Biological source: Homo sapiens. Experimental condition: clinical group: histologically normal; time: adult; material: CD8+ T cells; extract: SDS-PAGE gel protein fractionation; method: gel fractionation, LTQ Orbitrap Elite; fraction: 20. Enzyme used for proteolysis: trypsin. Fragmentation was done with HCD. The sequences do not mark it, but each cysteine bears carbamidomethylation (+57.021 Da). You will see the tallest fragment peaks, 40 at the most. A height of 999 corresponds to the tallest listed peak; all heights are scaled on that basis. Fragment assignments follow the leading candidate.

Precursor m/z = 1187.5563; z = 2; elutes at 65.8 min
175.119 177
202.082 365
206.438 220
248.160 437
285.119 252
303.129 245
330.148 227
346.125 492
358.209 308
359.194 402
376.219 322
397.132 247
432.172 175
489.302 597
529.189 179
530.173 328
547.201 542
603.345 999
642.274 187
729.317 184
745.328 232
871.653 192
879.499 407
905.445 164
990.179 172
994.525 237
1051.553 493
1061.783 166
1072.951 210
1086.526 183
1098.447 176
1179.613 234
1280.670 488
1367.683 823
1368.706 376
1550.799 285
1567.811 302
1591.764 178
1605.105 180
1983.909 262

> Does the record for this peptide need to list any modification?
Yes (oxidation on M7).

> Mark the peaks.
248.160	y2
376.219	y3
489.302	y4
603.345	y5
879.499	y7
994.525	y8
1051.553	y9
1179.613	y10
1280.670	y11
1367.683	y12
1567.811	y14
202.082	b2
303.129	b3
432.172	b4
547.201	b5
358.209	y3-H2O
359.194	y3-NH3
1550.799	y14-NH3
905.445	y16-H2O^2+
285.119	b3-H2O
529.189	b5-H2O
530.173	b5-NH3
642.274	b6-H2O
346.125	int. TED

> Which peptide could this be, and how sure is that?
NSTEDIM[+15.9949]SLSTQGDYINLQTK
How sure: 99%

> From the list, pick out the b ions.
b2, b3, b4 and b5.

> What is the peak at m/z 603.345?
For m/z 603.345, the assignment is y5: the last 5 residues (NLQTK), charge 1+.

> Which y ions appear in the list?
y2, y3, y4, y5, y7, y8, y9, y10, y11, y12 and y14.

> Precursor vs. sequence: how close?
Compared with the calculated m/z (1187.5576), the error amounts to -1.1 ppm.